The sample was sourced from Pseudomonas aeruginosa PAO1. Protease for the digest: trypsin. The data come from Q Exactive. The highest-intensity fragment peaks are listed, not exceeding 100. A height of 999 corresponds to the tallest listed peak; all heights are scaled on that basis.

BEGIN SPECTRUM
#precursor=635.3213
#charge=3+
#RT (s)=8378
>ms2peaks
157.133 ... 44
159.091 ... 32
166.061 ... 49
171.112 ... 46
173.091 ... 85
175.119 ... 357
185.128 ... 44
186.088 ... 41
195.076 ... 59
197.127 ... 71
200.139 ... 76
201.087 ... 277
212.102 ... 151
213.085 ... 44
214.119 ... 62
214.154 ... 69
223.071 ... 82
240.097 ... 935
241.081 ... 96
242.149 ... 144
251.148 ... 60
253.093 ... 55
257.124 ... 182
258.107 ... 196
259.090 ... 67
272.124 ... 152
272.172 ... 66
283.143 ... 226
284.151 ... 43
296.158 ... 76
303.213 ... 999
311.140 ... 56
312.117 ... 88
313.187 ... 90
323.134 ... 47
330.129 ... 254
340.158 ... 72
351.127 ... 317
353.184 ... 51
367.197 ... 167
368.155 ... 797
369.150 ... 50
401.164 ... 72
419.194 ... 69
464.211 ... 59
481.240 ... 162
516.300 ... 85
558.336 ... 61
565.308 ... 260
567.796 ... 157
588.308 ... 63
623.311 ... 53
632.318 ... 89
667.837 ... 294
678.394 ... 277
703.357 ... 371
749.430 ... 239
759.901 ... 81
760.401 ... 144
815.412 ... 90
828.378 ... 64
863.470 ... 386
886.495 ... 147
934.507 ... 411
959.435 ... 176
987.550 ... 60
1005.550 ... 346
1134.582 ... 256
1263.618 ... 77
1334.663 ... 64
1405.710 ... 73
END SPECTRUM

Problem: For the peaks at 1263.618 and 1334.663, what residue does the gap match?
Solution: The gap amounts to 71.045; the matching residue is alanine (A) at residue mass 71.037.

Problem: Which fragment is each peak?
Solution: {"internal LA-CO": 157.133, "internal AE-CO": 173.091, "y1": 175.119, "internal LA": 185.128, "internal AN": 186.088, "internal AE": 201.087, "internal QL-CO": 214.154, "b2-H2O": 240.097, "b2-NH3": 241.081, "internal QL": 242.149, "internal QQ": 257.124, "b2": 258.107, "internal EE": 259.090, "internal AAE": 272.124, "y2": 303.213, "internal AEE-H2O": 312.117, "internal QLA": 313.187, "internal AEE": 330.129, "b3-H2O": 368.155, "internal AAEE": 401.164, "b4-H2O": 481.240, "y4": 565.308, "y10++": 567.796, "b6-H2O": 623.311, "y11++": 632.318, "y12++": 667.837, "y5": 678.394, "y13++": 703.357, "y6": 749.430, "y14++": 759.901, "y14++ M+1": 760.401, "y15-NH3++": 815.412, "y7": 863.470, "y8": 934.507, "y9": 1005.550, "y10": 1134.582, "y11": 1263.618, "y12": 1334.663, "y13": 1405.710}

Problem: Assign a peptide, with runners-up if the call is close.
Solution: EQQLAAEEAANALFDKR 99%

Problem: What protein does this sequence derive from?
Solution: ATP-binding protein Uup (uup, Q9HZI7), residues 243 to 259.